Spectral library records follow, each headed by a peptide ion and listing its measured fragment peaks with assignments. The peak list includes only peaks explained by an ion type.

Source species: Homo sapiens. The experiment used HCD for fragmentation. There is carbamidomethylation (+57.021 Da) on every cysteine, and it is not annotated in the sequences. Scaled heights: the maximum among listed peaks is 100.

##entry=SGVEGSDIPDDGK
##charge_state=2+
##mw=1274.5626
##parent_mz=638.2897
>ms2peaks
* 129.104	16 "y1-H2O"
* 130.088	3 "y1-NH3"
* 145.062	5 "b2"
* 147.114	5 "y1"
* 157.099	2 "int. GV"
* 186.126	2 "y2-H2O"
* 201.125	6 "int. VE-CO"
* 204.134	13 "y2"
* 213.087	5 "int. PD"
* 216.136	2 "a3"
* 226.119	5 "b3-H2O"
* 229.120	5 "int. VE"
* 244.129	18 "b3"
* 260.090	2 "int. GSD"
* 286.142	2 "int. GVE"
* 319.162	18 "y3"
* 328.114	8 "int. PDD"
* 345.178	5 "a4"
* 355.162	4 "b4-H2O"
* 373.172	6 "b4"
* 385.135	4 "int. PDDG"
* 389.131	5 "int. EGSD"
* 434.188	7 "y4"
* 513.231	13 "y5-H2O"
* 531.241	100 "y5"
* 614.242	2 "b7-H2O"
* 626.314	2 "y6-H2O"
* 644.326	16 "y6"
* 759.354	5 "y7"
* 846.383	7 "y8"
* 885.391	2 "y9-H2O"
* 903.402	20 "y9"
* 1014.434	6 "y10-H2O"
* 1032.450	12 "y10"
Probability correct: 99%

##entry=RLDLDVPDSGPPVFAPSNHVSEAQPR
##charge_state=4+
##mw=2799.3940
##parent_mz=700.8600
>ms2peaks
* 110.072	16 "immonium H"
* 120.081	8 "immonium F"
* 158.093	15 "y1-NH3"
* 169.134	18 "int. VP-CO"
* 175.119	17 "y1"
* 197.128	14 "int. VP"
* 201.124	18 "int. LD-CO"
* 213.088	22 "int. PD"
* 229.119	11 "int. LD"
* 272.172	11 "y2"
* 344.197	9 "int. PVF"
* 385.219	15 "b3"
* 471.270	18 "y4"
* 512.286	11 "int. PPVFA"
* 578.299	19 "y16(3+)"
* 596.307	8 "b5-NH3"
* 611.303	36 "y11(2+)"
* 613.332	100 "b5"
* 646.822	18 "y12(2+)"
* 687.343	76 "y6"
* 712.401	86 "b6"
* 720.359	19 "y13(2+)"
* 786.417	23 "y7"
* 818.414	11 "y15(2+)"
* 818.916	15 "y15(2+) isotope"
* 866.939	13 "y16(2+)"
* 923.474	9 "y8"
* 924.485	15 "b8"
* 1050.525	10 "b10-H2O"
* 1068.530	29 "b10"
* 1221.601	34 "y11"
Probability correct: 99%

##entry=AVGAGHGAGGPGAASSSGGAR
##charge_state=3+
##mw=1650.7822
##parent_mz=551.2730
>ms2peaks
* 101.072	17 "int. GA-CO"
* 110.072	16 "immonium H"
* 129.066	9 "int. GA"
* 143.083	10 "int. AA"
* 143.119	92 "a2"
* 155.083	9 "int. GP"
* 171.114	26 "b2"
* 175.120	48 "y1"
* 303.179	28 "y3"
* 360.202	34 "y4"
* 445.218	45 "b12(2+)"
* 447.235	66 "y5"
* 459.228	23 "y11(2+)"
* 471.735	9 "b13-H2O(2+)"
* 480.738	28 "b13(2+)"
* 534.264	87 "y6"
* 692.334	100 "y8"
* 732.342	26 "y19-H2O(2+)"
* 735.354	49 "b10"
* 741.349	64 "y19(2+)"
* 763.374	24 "y9"
* 820.392	20 "y10"
* 889.437	53 "b12"
* 917.444	8 "y11"
* 960.469	22 "b13"
* 1031.493	21 "b14"
Probability correct: 99%

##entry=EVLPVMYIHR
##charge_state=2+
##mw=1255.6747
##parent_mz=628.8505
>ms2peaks
* 110.073	3 "immonium H"
* 136.077	3 "immonium Y"
* 158.094	2 "y1-NH3"
* 169.135	37 "int. PV-CO"
* 175.121	35 "y1"
* 183.151	4 "int. LP-CO"
* 197.130	27 "int. PV"
* 201.125	58 "a2"
* 211.110	16 "b2-H2O"
* 211.146	4 "int. LP"
* 229.121	57 "b2"
* 310.213	3 "int. VLP"
* 312.181	10 "y2"
* 324.194	2 "b3-H2O"
* 328.171	6 "int. PVM"
* 342.207	2 "b3"
* 425.268	12 "y3"
* 458.252	39 "y7(2+)"
* 491.236	4 "int. PVMY"
* 514.797	3 "y8(2+)"
* 588.330	34 "y4"
* 719.373	81 "y5"
* 818.442	26 "y6"
* 915.496	100 "y7"
* 1028.580	10 "y8"
Probability correct: 99%

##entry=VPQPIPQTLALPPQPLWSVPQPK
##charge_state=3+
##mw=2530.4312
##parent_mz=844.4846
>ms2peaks
* 183.149	7 "int. PI-CO"
* 198.123	3 "int. PQ-CO"
* 211.144	7 "int. PI"
* 226.119	37 "int. PQ"
* 244.166	30 "y2"
* 309.156	3 "int. PQT-H2O"
* 323.171	29 "int. PQP"
* 327.167	4 "int. PQT"
* 339.203	13 "int. QPI"
* 422.241	10 "b4"
* 436.256	12 "int. PQPI"
* 469.278	30 "y4"
* 511.288	7 "int. PQTLA"
* 526.301	5 "y9(2+)"
* 533.309	5 "int. PQPIP"
* 535.324	19 "b5"
* 568.345	3 "y5"
* 624.371	8 "int. PQTLAL"
* 638.856	3 "y11(2+)"
* 655.378	11 "y6"
* 687.383	100 "y12(2+)"
* 760.436	5 "b7"
* 841.456	14 "y7"
* 861.483	14 "b8"
* 974.570	7 "b9"
* 1045.603	41 "b10"
* 1051.594	40 "y9"
* 1141.669	4 "b11-NH3"
* 1158.689	45 "b11"
* 1162.625	4 "y10-NH3"
* 1276.707	22 "y11"
* 1373.759	40 "y12"
Probability correct: 99%

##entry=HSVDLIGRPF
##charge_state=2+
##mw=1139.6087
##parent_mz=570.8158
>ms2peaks
* 110.072	100 "immonium H"
* 112.088	1 "immonium R-NH3"
* 197.105	10 "a2"
* 199.182	2 "int. LI-CO"
* 201.124	2 "int. DL-CO"
* 207.090	9 "b2-H2O"
* 214.131	4 "int. GR"
* 225.100	59 "b2"
* 227.177	1 "int. LI"
* 229.120	3 "int. DL"
* 263.141	22 "y2"
* 302.137	4 "int. SVD"
* 306.158	5 "b3-H2O"
* 324.169	3 "b3"
* 327.216	4 "int. IGR"
* 328.188	3 "int. VDL"
* 415.221	4 "int. SVDL"
* 421.186	9 "b4-H2O"
* 430.746	3 "b8-H2O(2+)"
* 439.196	9 "b4"
* 439.749	4 "b8(2+)"
* 440.300	7 "int. LIGR"
* 476.267	20 "y4"
* 488.276	5 "b9(2+)"
* 524.289	3 "a5"
* 534.271	3 "b5-H2O"
* 552.283	6 "b5"
* 561.811	37 "precursor-H2O(2+)"
* 589.350	16 "y5"
* 647.358	4 "b6-H2O"
* 702.435	59 "y6"
* 817.462	36 "y7"
* 878.491	2 "b8"
* 916.531	45 "y8"
* 985.559	5 "y9-H2O"
* 1003.565	57 "y9"
Probability correct: 99%